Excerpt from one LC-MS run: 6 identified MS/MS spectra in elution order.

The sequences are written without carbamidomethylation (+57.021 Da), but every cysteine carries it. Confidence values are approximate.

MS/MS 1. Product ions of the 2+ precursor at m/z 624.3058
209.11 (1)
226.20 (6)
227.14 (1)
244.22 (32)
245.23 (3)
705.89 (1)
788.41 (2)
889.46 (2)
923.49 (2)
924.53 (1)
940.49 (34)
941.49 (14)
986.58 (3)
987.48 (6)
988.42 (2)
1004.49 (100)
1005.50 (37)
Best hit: NREIM[+15.9949]GATDPK [0.90]
Peaks accounted for:
* 1004.49 = b9
* 1005.50 = b9 isotope
* 244.22 = y2
* 987.48 = b9-NH3
* 226.20 = y2-H2O
* 986.58 = b9-H2O
* 988.42 = b9-NH3 isotope
* 788.41 = b7
* 889.46 = b8

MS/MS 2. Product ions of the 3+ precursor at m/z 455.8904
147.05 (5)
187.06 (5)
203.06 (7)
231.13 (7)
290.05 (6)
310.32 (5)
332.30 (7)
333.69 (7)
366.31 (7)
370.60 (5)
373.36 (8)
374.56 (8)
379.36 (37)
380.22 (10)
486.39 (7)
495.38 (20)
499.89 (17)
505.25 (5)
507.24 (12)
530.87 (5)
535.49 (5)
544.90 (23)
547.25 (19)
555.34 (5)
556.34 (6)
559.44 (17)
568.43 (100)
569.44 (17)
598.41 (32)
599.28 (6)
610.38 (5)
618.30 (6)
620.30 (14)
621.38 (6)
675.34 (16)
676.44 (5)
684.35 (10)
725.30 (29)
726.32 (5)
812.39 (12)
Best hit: TEHADHGLQVMK [0.99]
Peaks accounted for:
* 568.43 = y10++
* 379.36 = y10+++
* 544.90 = b10++
* 495.38 = b9++
* 499.89 = y9++
* 559.44 = y10-H2O++
* 675.34 = y6
* 812.39 = y7
* 374.56 = b7++
* 231.13 = b2
* 203.06 = a2
* 618.30 = y5
* 505.25 = y4
* 610.38 = b11++
* 147.05 = y1
* 676.44 = y6 isotope

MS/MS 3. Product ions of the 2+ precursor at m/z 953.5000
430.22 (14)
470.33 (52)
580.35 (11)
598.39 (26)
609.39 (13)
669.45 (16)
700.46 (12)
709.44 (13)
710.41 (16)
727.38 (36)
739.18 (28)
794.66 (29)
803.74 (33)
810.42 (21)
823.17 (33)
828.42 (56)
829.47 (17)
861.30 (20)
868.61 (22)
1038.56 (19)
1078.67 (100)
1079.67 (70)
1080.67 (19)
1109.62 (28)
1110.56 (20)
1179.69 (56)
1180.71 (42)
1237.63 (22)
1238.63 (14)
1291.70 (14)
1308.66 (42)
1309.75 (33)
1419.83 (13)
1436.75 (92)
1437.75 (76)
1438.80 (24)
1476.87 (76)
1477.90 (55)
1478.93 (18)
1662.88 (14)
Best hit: KGDEPAETPLAQAKPEPK [0.99]
Peaks accounted for:
* 1078.67 = y10
* 1436.75 = b14
* 1476.87 = y14
* 1437.75 = b14 isotope
* 1079.67 = y10 isotope
* 828.42 = b8
* 1179.69 = y11
* 1477.90 = y14 isotope
* 470.33 = y4
* 1180.71 = y11 isotope
* 1308.66 = y12 or b13
* 727.38 = b7
* 803.74 = y15++
* 794.66 = y15-H2O++
* 1109.62 = b11
* 739.18 = y14++
* 598.39 = y5 or b6
* 1237.63 = b12
* 868.61 = y8
* 810.42 = b8-H2O
* 1110.56 = b11 isotope
* 861.30 = y16++
* 1038.56 = b10
* 829.47 = b8 isotope
* 669.45 = y6
* 710.41 = b7-NH3
* 1662.88 = b16
* 430.22 = b4
* 1291.70 = b13-NH3 or y12-NH3
* 1238.63 = b12 isotope
* 709.44 = b7-H2O
* 1419.83 = b14-NH3
* 580.35 = b6-H2O or y5-H2O

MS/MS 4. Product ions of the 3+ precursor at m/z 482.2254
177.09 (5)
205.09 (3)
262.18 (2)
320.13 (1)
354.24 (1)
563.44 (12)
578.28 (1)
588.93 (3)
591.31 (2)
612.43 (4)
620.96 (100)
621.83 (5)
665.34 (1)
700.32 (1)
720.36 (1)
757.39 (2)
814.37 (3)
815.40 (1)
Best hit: GFDGRGNYNM[+15.9949]GLK [0.90]
Peaks accounted for:
* 620.96 = y11++
* 563.44 = y10++
* 177.09 = a2
* 205.09 = b2
* 320.13 = b3

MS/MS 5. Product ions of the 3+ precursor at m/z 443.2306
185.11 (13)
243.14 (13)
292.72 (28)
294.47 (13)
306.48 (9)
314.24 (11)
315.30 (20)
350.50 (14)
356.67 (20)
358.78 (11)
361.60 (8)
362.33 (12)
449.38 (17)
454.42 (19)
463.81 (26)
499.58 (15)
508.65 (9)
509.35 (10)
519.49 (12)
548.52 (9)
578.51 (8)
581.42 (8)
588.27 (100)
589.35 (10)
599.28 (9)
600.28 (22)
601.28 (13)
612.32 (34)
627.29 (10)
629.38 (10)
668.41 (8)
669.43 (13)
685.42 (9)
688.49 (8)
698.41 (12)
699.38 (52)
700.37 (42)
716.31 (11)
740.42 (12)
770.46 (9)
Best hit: THIPYQWSPAK [0.95]
Peaks accounted for:
* 588.27 = y5
* 699.38 = y6-NH3
* 612.32 = b5
* 463.81 = b7++
* 315.30 = y3
* 449.38 = b4
* 740.42 = b6
* 358.78 = y6++
* 716.31 = y6
* 589.35 = y5 isotope
* 361.60 = b6-H2O++

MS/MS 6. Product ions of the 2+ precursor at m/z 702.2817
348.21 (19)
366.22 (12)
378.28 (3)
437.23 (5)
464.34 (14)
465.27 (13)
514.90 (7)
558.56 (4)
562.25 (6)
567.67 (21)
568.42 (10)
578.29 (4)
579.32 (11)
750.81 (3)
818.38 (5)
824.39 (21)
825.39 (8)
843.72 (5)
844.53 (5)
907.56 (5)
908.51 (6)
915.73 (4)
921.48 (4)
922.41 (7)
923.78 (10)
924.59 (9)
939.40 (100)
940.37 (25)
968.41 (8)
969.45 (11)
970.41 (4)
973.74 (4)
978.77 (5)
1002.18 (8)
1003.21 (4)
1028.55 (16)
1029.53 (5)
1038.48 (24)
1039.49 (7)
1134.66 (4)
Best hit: DSYVDMNDSMAR [0.90]
Peaks accounted for:
* 939.40 = y8
* 1038.48 = y9
* 824.39 = y7
* 348.21 = b3-H2O
* 464.34 = y4
* 465.27 = b4
* 366.22 = b3
* 579.32 = y5
* 825.39 = b7
* 1039.49 = y9 isotope
* 437.23 = a4
* 921.48 = y8-H2O

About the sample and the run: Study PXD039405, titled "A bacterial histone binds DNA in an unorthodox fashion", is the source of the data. Recorded for this sample: organism: Bdellovibrio bacteriovorus; material: cells; extract: sucrose gradient top fraction (soluble cytosolic proteins); method: LTQ Orbitrap Velos, CID, 120 min stepped gradient. Peptides were generated by digestion with trypsin. Which fragmentation method? CID. MS2 resolution: low (0.5 m/z tolerance).